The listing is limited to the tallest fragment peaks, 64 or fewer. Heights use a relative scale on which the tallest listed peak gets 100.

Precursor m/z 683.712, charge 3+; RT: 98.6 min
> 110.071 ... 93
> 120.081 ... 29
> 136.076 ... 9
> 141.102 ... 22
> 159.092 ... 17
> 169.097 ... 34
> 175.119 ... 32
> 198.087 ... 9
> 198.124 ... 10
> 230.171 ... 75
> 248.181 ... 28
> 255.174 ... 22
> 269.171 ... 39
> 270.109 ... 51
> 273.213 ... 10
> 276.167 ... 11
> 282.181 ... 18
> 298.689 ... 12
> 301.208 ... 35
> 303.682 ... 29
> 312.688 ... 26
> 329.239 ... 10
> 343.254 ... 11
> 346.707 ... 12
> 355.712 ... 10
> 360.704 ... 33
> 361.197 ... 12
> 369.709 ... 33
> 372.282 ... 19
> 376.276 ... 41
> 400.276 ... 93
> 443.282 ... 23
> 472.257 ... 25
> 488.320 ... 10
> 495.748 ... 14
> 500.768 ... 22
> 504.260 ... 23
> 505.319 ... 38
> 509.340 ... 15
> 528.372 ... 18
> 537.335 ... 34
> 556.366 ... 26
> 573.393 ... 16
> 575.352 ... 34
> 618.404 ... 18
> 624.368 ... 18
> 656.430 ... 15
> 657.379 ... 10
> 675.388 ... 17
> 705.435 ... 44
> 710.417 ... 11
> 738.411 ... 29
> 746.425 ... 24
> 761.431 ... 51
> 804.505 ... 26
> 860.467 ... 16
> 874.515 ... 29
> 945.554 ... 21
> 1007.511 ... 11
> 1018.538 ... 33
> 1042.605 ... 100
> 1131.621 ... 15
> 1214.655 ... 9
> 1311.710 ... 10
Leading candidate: [TMT6plex]-AVHSNPGDPALWSLLSR, 0.90
Modifications: a TMT 6/10/11-plex tag on the N-terminus
Chemical formula: C89[13C]4H146N25[15N]O26
Theoretical neutral mass: 2048.1006 Da
Intensity explained: 64%
Backbone bonds with an ion: 13 of 16
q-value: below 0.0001
Protein's organism: Homo sapiens
Neutral mass: 2048.114 Da
Matched peaks: y9+ (1042.605), immonium H (110.071), b2+ (400.276), intact tag (230.171), y6+ (761.431), int. PGD (270.109), b3++ (269.171), b1+ (301.208), int. PA (169.097), b3+ (537.335), y5+ (575.352), b5++ (369.709), b5-H2O++ (360.704), y1+ (175.119), y7+ (874.515), b4-H2O++ (303.682), b5+ (738.411), b4++ (312.688), b8++ (504.260), int. PA-CO (141.102), y8+ (945.554), a2+ (372.282), b4+ (624.368), int. PAL (282.181), immonium W (159.092), a3+ (509.340), b8-NH3++ (495.748), b5-NH3++ (361.197), a5+ (710.417), b8+ (1007.511), a1+ (273.213), y12+ (1311.710), y4+ (488.320), y11+ (1214.655)

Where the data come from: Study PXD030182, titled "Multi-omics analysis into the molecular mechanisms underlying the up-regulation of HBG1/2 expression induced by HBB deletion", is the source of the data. The material is from Homo sapiens. The sample: strain: HUDEP2; material: cells; mixed conditions: wild type and HBB knockout. Cleavage enzyme: trypsin. Peptides were fragmented with HCD and the spectra were recorded on LTQ Orbitrap.